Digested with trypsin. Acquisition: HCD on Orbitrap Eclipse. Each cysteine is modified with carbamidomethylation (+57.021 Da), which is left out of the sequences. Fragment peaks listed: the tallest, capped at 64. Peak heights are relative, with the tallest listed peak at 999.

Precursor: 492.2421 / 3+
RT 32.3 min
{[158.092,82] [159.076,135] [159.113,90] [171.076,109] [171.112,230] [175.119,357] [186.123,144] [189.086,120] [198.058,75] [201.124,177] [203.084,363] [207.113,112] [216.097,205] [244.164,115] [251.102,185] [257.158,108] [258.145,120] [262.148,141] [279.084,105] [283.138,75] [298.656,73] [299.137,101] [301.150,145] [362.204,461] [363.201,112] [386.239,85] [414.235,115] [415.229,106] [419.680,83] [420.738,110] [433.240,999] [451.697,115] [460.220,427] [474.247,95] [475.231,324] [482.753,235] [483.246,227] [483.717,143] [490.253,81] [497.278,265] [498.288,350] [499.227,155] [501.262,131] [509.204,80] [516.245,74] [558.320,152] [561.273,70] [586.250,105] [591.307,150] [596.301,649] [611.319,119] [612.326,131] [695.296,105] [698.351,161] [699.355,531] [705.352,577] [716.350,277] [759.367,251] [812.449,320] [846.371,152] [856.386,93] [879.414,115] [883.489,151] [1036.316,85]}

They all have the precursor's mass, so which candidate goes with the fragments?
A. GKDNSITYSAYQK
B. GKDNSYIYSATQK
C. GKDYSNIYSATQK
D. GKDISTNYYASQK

D, namely GKDISTNYYASQK. Series b and y, matched ions: 7 for A, 2 for B, 2 for C and 11 for D.

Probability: 0.99
Peak labels: 186.123 is b_2 | 257.158 is y_2-H2O | 258.145 is y_2-NH3 | 283.138 is b_3-H2O | 298.656 is y_5++ | 301.150 is b_3 | 362.204 is y_3 | 386.239 is a_4 | 414.235 is b_4 | 415.229 is y_4-H2O | 433.240 is y_4 | 501.262 is b_5 | 596.301 is y_5 | 698.351 is b_7-H2O | 716.350 is b_7 | 759.367 is y_6 | 856.386 is y_7-NH3 | 879.414 is b_8